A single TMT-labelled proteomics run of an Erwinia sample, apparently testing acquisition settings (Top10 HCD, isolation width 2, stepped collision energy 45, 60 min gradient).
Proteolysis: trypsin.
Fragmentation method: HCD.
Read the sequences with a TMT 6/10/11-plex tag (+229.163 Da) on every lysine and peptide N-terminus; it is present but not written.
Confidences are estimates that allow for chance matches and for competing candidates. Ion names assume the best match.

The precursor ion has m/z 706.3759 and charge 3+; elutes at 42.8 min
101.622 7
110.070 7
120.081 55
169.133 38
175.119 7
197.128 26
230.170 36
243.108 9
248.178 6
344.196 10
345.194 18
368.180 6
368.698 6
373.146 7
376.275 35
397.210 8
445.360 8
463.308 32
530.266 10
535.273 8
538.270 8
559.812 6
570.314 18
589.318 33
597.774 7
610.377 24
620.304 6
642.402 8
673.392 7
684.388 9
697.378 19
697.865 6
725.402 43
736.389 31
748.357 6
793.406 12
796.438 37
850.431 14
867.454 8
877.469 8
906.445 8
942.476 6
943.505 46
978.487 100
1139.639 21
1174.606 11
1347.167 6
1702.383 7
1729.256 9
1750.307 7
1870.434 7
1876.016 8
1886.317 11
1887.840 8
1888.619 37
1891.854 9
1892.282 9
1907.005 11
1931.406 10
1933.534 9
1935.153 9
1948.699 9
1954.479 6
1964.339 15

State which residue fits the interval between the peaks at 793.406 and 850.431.
It works out to 57.025, which fits glycine (G) (residue mass 57.021).

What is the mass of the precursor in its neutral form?
2116.106 Da [(m/z − 1.00728) × 3].

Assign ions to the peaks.
376.275 = y1; 463.308 = y2; 610.377 = y3; 725.402 = y4; 796.438 = y5; 943.505 = y6; 1139.639 = y8; 570.314 = y8^2; 345.194 = b1; 589.318 = b3; 736.389 = b4; 793.406 = b5; 850.431 = b6; 978.487 = b7; 1174.606 = b9; 169.133 = internal PV-CO; 197.128 = internal PV; 243.108 = internal GGQ; 344.196 = internal PVF; 120.081 = immonium F; 230.170 = tag ion

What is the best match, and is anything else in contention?
DPFFGGQPVFADFSK, high

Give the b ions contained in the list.
b1, b3, b4, b5, b6, b7 and b9.